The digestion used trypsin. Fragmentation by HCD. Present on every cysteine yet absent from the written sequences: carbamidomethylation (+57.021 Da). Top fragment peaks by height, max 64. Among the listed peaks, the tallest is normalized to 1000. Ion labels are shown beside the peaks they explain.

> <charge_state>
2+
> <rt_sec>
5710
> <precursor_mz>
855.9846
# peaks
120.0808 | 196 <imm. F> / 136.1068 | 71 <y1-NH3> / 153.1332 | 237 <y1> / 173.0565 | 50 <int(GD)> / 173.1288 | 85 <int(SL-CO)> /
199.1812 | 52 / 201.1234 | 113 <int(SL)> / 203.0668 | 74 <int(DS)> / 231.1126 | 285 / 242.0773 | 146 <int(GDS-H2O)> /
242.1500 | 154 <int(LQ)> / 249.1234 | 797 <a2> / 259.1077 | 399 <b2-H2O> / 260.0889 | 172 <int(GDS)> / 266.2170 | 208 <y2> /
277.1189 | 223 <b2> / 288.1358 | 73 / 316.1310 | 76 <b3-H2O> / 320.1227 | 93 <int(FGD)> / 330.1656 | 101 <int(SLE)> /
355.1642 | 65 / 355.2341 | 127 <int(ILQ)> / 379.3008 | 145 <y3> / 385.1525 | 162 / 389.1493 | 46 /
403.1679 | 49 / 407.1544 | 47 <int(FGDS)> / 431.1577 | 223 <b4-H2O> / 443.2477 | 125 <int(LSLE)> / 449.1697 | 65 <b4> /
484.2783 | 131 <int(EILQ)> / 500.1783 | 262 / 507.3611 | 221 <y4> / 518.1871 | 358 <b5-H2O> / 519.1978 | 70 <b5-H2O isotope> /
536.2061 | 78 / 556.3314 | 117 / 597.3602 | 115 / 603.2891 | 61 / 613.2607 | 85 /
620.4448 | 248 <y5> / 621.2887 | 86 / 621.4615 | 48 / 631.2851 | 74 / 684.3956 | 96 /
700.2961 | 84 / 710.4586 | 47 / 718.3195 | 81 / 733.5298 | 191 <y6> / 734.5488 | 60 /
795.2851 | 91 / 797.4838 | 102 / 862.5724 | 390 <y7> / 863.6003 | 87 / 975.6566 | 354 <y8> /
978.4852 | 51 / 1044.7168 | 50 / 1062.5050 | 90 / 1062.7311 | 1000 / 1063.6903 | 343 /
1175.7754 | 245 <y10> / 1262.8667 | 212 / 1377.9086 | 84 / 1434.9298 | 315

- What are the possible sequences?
  EFGDSLSLEILQIIK(+6)
Confidence: very strong

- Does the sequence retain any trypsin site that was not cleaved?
  No.

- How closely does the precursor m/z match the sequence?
  theoretical_mz=855.9846; error=0.0 ppm.